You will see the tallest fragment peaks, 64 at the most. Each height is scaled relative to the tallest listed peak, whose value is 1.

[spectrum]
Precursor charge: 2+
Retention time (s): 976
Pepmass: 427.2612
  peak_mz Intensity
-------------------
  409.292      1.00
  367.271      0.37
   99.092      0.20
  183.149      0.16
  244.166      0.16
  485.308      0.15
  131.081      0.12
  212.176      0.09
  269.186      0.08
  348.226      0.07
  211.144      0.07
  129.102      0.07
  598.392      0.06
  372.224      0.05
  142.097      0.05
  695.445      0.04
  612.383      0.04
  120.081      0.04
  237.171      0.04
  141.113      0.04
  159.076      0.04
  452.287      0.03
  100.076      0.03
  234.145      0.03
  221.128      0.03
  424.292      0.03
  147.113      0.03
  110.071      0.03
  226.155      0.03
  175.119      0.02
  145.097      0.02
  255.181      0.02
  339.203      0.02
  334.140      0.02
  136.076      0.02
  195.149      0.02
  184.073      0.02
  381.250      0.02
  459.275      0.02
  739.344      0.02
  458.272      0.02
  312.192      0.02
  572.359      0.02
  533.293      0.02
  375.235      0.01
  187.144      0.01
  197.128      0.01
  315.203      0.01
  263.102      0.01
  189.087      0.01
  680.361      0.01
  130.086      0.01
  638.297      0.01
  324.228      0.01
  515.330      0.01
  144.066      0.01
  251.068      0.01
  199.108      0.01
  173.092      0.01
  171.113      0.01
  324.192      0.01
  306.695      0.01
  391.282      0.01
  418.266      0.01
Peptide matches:
- ASPAVALPK | highly likely, 90%
Share of listed intensity explained: 17%; Backbone bonds with an ion: 4 of 8; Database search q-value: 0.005; Protein: Shugoshin 1 (SGO1, Q5FBB7); Organism: Homo sapiens; Observed mass: 852.508 Da; Residues whose order the peaks leave open: A1-S2, A4-L7
Fragment assignments: 244.166 is y2, 131.081 is a2, 348.226 is y7²⁺, 129.102 is y1-H2O, 598.392 is y6, 695.445 is y7, 159.076 is b2, 147.113 is y1, 226.155 is y2-H2O, 130.086 is y1-NH3

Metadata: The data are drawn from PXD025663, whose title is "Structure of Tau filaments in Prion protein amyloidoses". The origin of the sample is Homo sapiens. Recorded for this sample: material: frontal cortex; clinical group: Alzheimer disease; extract: sarkosyl-insoluble Tau fraction. Enzyme used for proteolysis: trypsin. Instrument: Orbitrap Fusion Lumos; fragmentation: HCD.